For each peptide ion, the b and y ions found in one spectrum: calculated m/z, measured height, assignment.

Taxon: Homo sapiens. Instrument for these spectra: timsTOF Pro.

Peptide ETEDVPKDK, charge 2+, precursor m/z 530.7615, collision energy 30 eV
[390.235,100%] "y(3)"
[487.287,79%] "y(4)"
[586.356,68%] "y(5)"
[701.383,42%] "y(6)"
[830.425,47%] "y(7)"

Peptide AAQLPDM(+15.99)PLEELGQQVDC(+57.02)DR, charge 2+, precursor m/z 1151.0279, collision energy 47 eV
[384.224,58%] "b(4)"
[481.277,100%] "b(5)"
[565.203,33%] "y(4)"
[596.304,37%] "b(6)"
[664.272,48%] "y(5)"
[743.339,58%] "b(7)"
[792.331,53%] "y(6)"
[977.411,50%] "y(8)"
[1090.495,15%] "y(9)"

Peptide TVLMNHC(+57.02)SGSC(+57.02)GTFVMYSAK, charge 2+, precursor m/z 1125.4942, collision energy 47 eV
[305.182,69%] "y(3)"
[314.207,87%] "b(3)"
[468.245,52%] "y(4)"
[599.286,48%] "y(5)"
[696.350,40%] "b(6)"
[698.354,100%] "y(6)"
[845.423,22%] "y(7)"
[856.380,59%] "b(7)"
[943.412,48%] "b(8)"
[1000.434,36%] "b(9)"
[1003.492,26%] "y(9)"
[1087.466,56%] "b(10)"
[1163.522,40%] "y(10)"
[1247.497,19%] "b(11)"
[1304.518,48%] "b(12)"
[1307.576,63%] "y(12)"
[1394.608,48%] "y(13)"
[1405.566,51%] "b(13)"
[1552.634,33%] "b(14)"
[1554.639,42%] "y(14)"

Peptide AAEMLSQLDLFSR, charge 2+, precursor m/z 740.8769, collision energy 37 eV
[272.124,24%] "b(3)"
[403.165,39%] "b(4)"
[409.219,36%] "y(3)"
[516.249,21%] "b(5)"
[522.303,33%] "y(4)"
[603.281,25%] "b(6)"
[637.330,41%] "y(5)"
[750.414,25%] "y(6)"
[844.423,15%] "b(8)"
[878.473,63%] "y(7)"
[959.450,14%] "b(9)"
[965.505,100%] "y(8)"
[1078.589,58%] "y(9)"
[1209.630,26%] "y(10)"
[1338.672,24%] "y(11)"
[1409.709,16%] "y(12)"

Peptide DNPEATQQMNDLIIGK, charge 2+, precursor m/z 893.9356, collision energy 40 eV
[204.134,100%] "y(2)"
[327.130,52%] "b(3)"
[430.302,63%] "y(4)"
[456.173,21%] "b(4)"
[527.210,41%] "b(5)"
[543.386,36%] "y(5)"
[628.257,48%] "b(6)"
[658.413,28%] "y(6)"
[756.316,34%] "b(7)"
[772.456,50%] "y(7)"
[903.497,11%] "y(8)"
[1015.415,72%] "b(9)"
[1031.555,47%] "y(9)"
[1129.458,10%] "b(10)"
[1159.614,21%] "y(10)"
[1244.485,25%] "b(11)"
[1260.662,29%] "y(11)"

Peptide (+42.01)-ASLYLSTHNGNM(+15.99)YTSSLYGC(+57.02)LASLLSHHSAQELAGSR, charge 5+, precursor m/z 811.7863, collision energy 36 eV
[319.172,72%] "y(3)"
[503.294,37%] "y(5)"
[596.794,61%] "y(11)++"
[632.336,44%] "y(6)"
[640.311,85%] "y(12)++"
[696.853,69%] "y(13)++"
[753.395,66%] "y(14)++"
[796.911,79%] "y(15)++"
[832.429,100%] "y(16)++"
[888.971,17%] "y(17)++"
[893.391,11%] "b(16)++"
[915.457,73%] "b(8)"
[918.464,35%] "y(9)"
[997.497,51%] "y(19)++"
[1031.465,42%] "b(18)++"
[1055.523,40%] "y(10)"
[1179.087,35%] "y(22)++"
[1192.582,5%] "y(11)"
[1347.600,70%] "b(12)"
[1354.658,43%] "y(25)++"

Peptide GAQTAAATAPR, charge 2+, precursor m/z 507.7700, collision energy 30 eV
[257.124,98%] "b(3)"
[272.172,87%] "y(2)"
[444.257,80%] "y(4)"
[515.294,100%] "y(5)"
[586.331,96%] "y(6)"
[657.368,81%] "y(7)"
[758.416,72%] "y(8)"
[886.474,56%] "y(9)"

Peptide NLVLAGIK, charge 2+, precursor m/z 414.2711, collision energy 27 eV
[228.134,72%] "b(2)"
[317.218,66%] "y(3)"
[388.255,80%] "y(4)"
[501.340,93%] "y(5)"
[511.324,26%] "b(5)"
[600.408,100%] "y(6)"
[713.492,82%] "y(7)"

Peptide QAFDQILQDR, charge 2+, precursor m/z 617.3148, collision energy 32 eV
[290.146,60%] "y(2)"
[418.204,81%] "y(3)"
[531.289,37%] "y(4)"
[644.373,71%] "y(5)"
[703.341,99%] "b(6)"
[772.431,72%] "y(6)"
[887.458,50%] "y(7)"
[1034.526,71%] "y(8)"
[1105.564,100%] "y(9)"

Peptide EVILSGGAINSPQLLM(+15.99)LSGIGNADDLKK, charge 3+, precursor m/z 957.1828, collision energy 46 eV
[229.118,61%] "b(2)"
[455.286,46%] "b(4)"
[618.346,72%] "y(5)"
[689.383,46%] "y(6)"
[727.398,64%] "b(8)"
[860.447,47%] "y(8)"
[973.531,100%] "y(9)"
[1015.533,94%] "y(19)++"
[1030.553,47%] "y(10)"
[1041.557,42%] "b(11)"
[1072.075,57%] "y(20)++"
[1117.585,42%] "y(11)"
[1136.104,63%] "y(22)++"
[1164.615,45%] "y(23)++"
[1208.131,68%] "y(24)++"
[1230.669,16%] "y(12)"
[1264.673,78%] "y(25)++"
[1377.704,39%] "y(13)"

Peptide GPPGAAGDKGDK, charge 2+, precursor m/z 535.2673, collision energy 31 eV
[262.140,28%] "y(2)"
[319.161,26%] "y(3)"
[447.256,16%] "y(4)"
[451.230,17%] "b(6)"
[562.283,19%] "y(5)"
[619.305,100%] "y(6)"
[690.342,28%] "y(7)"
[761.379,26%] "y(8)"
[818.400,15%] "y(9)"

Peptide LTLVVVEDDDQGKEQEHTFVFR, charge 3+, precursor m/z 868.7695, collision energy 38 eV
[215.139,51%] "b(2)"
[322.187,42%] "y(2)"
[328.223,47%] "b(3)"
[427.292,31%] "b(4)"
[526.360,28%] "b(5)"
[568.324,52%] "y(4)"
[625.428,41%] "b(6)"
[660.838,51%] "y(10)++"
[669.372,30%] "y(5)"
[689.349,54%] "y(11)++"
[754.471,34%] "b(7)"
[835.418,43%] "b(15)++"
[868.405,53%] "y(14)++"
[925.919,37%] "y(15)++"
[935.473,41%] "y(7)"
[990.440,46%] "y(16)++"
[1039.974,91%] "y(17)++"
[1089.509,100%] "y(18)++"
[1139.043,74%] "y(19)++"
[1192.575,15%] "y(9)"
[1195.585,62%] "y(20)++"

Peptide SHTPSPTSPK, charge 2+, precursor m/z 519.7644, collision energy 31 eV
[225.098,93%] "b(2)"
[244.166,64%] "y(2)"
[326.146,53%] "b(3)"
[529.298,46%] "y(5)"
[616.330,60%] "y(6)"
[713.383,100%] "y(7)"
[814.430,45%] "y(8)"